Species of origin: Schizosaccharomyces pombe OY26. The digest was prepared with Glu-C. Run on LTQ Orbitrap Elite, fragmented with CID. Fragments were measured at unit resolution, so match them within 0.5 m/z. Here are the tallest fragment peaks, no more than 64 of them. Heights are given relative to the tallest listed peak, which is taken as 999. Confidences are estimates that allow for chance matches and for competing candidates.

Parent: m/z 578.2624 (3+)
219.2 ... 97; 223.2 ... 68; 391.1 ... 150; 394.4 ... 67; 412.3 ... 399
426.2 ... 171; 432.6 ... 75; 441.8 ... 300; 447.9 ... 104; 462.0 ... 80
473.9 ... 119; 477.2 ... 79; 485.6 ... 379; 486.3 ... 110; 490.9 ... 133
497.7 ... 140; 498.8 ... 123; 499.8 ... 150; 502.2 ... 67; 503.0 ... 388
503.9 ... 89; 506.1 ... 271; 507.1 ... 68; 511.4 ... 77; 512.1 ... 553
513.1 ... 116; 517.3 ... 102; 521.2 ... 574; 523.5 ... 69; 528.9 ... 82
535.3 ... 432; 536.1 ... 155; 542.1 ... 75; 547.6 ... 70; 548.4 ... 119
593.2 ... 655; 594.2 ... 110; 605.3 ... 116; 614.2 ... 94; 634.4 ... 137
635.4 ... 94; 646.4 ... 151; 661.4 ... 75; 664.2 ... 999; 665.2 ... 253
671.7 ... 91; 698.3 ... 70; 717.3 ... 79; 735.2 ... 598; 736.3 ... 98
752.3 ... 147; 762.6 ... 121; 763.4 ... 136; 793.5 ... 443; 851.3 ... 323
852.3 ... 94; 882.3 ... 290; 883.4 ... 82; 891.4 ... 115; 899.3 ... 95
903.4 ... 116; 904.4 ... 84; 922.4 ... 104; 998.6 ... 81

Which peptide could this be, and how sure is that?
VM[Oxidation]KDDFVFAASDDKE
Confidence: 0.99
Runners-up: none

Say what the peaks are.
391.1 [y3], 506.1 [y4], 593.2 [y5], 664.2 [y6], 735.2 [y7], 882.3 [y8], 441.8 [y8^2+], 752.3 [b6], 851.3 [b7], 426.2 [b7^2+], 499.8 [b8^2+], 535.3 [b9^2+], 614.2 [b11^2+], 671.7 [b12^2+], 793.5 [b14^2+], 717.3 [y7-H2O], 432.6 [y8-H2O^2+], 219.2 [a2], 605.3 [b5 or b11-H2O^2+], 507.1 [y4 13C], 594.2 [y5 13C], 665.2 [y6 13C], 736.3 [y7 13C], 852.3 [b7 13C], 883.4 [y8 13C]

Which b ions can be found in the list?
b6, b7, b8, b9, b11, b12 and b14.

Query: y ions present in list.
y3, y4, y5, y6, y7 and y8.

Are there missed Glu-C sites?
No missed sites.

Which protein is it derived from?
Putative protein disulfide-isomerase C1F5.02 (SPAC1F5.02, Q10057), residues 170 to 184.